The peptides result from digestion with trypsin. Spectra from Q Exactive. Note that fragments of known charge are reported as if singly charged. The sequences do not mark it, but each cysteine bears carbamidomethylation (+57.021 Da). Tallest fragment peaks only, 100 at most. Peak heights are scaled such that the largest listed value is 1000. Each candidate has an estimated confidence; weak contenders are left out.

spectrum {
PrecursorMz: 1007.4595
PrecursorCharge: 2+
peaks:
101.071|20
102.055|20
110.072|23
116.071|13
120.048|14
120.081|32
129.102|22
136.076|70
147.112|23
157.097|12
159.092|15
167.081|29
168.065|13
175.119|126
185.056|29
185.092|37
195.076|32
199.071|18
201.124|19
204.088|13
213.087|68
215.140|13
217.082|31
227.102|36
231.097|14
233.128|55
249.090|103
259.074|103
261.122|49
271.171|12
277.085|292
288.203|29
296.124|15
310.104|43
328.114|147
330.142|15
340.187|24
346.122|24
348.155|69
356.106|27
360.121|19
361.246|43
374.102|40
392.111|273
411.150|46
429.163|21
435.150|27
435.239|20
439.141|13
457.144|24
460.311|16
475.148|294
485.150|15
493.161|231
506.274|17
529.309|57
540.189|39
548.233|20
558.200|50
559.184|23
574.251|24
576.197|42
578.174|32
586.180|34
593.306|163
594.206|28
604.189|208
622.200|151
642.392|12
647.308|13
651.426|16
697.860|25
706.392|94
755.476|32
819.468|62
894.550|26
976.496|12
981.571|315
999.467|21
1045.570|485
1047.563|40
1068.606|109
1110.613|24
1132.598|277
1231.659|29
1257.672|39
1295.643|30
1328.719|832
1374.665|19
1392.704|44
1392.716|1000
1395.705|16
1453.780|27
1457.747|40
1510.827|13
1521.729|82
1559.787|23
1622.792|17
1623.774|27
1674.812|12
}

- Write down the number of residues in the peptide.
  It contains 17 residues.

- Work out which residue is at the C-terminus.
  Arginine, written R.

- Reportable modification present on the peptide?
  Yes, report oxidation on M1 and oxidation on M15.

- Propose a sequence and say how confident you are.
  M(ox)EDTEPYSPELLSAM(ox)IR (0.99)

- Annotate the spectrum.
  immonium E = 102.055 | a1 = 120.048 | immonium Y = 136.076 | int SP-CO = 157.097 | int SP-H2O = 167.081 | y1 = 175.119 | int SP = 185.092 | int DT-H2O = 199.071 | int LS = 201.124 | b2-CH4SO = 213.087 | int DT = 217.082 | int EP = 227.102 | int TE = 231.097 | int PY-CO = 233.128 | a2 = 249.090 | b2-H2O = 259.074 | int PY = 261.122 | b2 = 277.085 | y2 = 288.203 | b3-CH4SO = 328.114 | int PYS-H2O = 330.142 | int PEL = 340.187 | int EDT = 346.122 | int PYS = 348.155 | b3-H2O = 374.102 | b3 = 392.111 | b4-CH4SO = 429.163 | y3 = 435.239 | b4-H2O = 475.148 | b4 = 493.161 | y4 = 506.274 | y5-CH4SO = 529.309 | b5-CH4SO = 558.200 | int PYSPE = 574.251 | y5 = 593.306 | a5 = 594.206 | b5-H2O = 604.189 | b5 = 622.200 | y6-CH4SO = 642.392 | y6 = 706.392 | y7-CH4SO = 755.476 | y7 = 819.468 | y9-CH4SO = 981.571 | y9 = 1045.570 | y10-CH4SO = 1068.606 | y10 = 1132.598 | y11-CH4SO = 1231.659 | y12-CH4SO = 1328.719 | y12 = 1392.716 | y14 = 1622.792

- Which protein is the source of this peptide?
  Guanine nucleotide-binding protein G(o) subunit alpha (gnao1a, F8W442), residues 114 to 130.